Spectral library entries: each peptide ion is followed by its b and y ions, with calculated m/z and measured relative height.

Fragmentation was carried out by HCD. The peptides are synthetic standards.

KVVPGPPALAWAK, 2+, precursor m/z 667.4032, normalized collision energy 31
147.113   140 [y1]
218.150   120 [y2]
228.171   70 [b2]
327.239   410 [b3]
404.229   60 [y3]
424.292   20 [b4]
427.250   110 [y8²⁺]
465.792   20 [b10²⁺]
475.266   20 [y4]
504.287   190 [y10²⁺]
553.821   160 [y11²⁺]
756.440   50 [y7]
853.493   160 [y8]
910.515   90 [y9]
930.577   70 [b10]
1007.567   999 [y10]
1106.636   120 [y11]
1116.656   50 [b11]
1187.693   20 [b12]
1205.704   30 [y12]

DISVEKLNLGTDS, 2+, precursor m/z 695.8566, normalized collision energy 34
106.050   150 [y1]
221.077   649 [y2]
229.118   999 [b2]
316.150   609 [b3]
322.124   90 [y3]
379.146   120 [y4]
415.219   50 [b4]
492.230   80 [y5]
544.261   80 [b5]
606.273   70 [y6]
638.343   50 [y12²⁺]
672.356   100 [b6]
719.357   50 [y7]
785.440   250 [b7]
847.452   210 [y8]
899.483   170 [b8]
976.495   300 [y9]
1012.567   60 [b9]
1075.563   110 [y10]
1162.595   270 [y11]

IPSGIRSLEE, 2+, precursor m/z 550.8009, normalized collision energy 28
148.060   40 [y1]
211.144   50 [b2]
277.103   10 [y2]
477.274   30 [b9²⁺]
494.259   999 [y9²⁺]
633.320   20 [y5]
711.415   20 [b7]
803.426   70 [y7]
824.499   20 [b8]
890.458   260 [y8]
953.541   20 [b9]
987.511   190 [y9]

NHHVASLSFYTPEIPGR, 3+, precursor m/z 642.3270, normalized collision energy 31
175.119   120 [y1]
252.109   120 [b2]
329.193   220 [y3]
334.690   370 [y6²⁺]
380.198   40 [b7²⁺]
385.214   80 [y7²⁺]
389.168   70 [b3]
423.714   110 [b8²⁺]
442.277   190 [y4]
488.236   240 [b4]
497.249   80 [b9²⁺]
559.274   80 [b5]
571.320   110 [y5]
578.780   60 [b10²⁺]
629.304   70 [b11²⁺]
646.306   40 [b6]
668.373   999 [y6]
759.390   60 [b7]
769.420   270 [y7]
837.436   20 [y15²⁺]
846.422   170 [b8]
847.420   100 [b15²⁺]
932.484   150 [y8]
993.490   80 [b9]
1079.552   40 [y9]
1156.553   50 [b10]
1166.584   10 [y10]

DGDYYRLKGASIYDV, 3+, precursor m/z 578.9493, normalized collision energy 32
118.086   869 [y1]
173.056   200 [b2]
233.113   999 [y2]
288.083   460 [b3]
396.177   50 [y3]
451.146   110 [b4]
534.759   40 [b9²⁺]
570.278   90 [b10²⁺]
613.794   130 [b11²⁺]
670.336   200 [b12²⁺]
724.383   50 [y12²⁺]
751.867   160 [b13²⁺]
770.310   210 [b6]
809.381   559 [b14²⁺]
883.394   190 [b7]
1011.489   260 [b8]
1068.511   60 [b9]
1139.548   110 [b10]
1226.580   50 [b11]
1339.664   30 [b12]

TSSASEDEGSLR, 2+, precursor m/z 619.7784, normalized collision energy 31
175.119   140 [y1]
189.087   330 [b2]
276.119   60 [b3]
432.257   220 [y4]
446.704   60 [y8²⁺]
525.739   50 [y10²⁺]
561.299   230 [y5]
676.326   460 [y6]
805.369   370 [y7]
892.401   999 [y8]
963.438   430 [y9]
1050.470   659 [y10]
1137.502   60 [y11]

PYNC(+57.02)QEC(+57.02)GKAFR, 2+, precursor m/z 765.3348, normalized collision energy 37
175.119   679 [y1]
261.123   622 [b2]
322.187   170 [y2]
375.166   358 [b3]
393.224   434 [y3]
578.341   452 [y5]
738.372   735 [y6]
867.414   698 [y7]
995.473   547 [y8]
1155.503   773 [y9]
1269.546   999 [y10]
1432.610   415 [y11]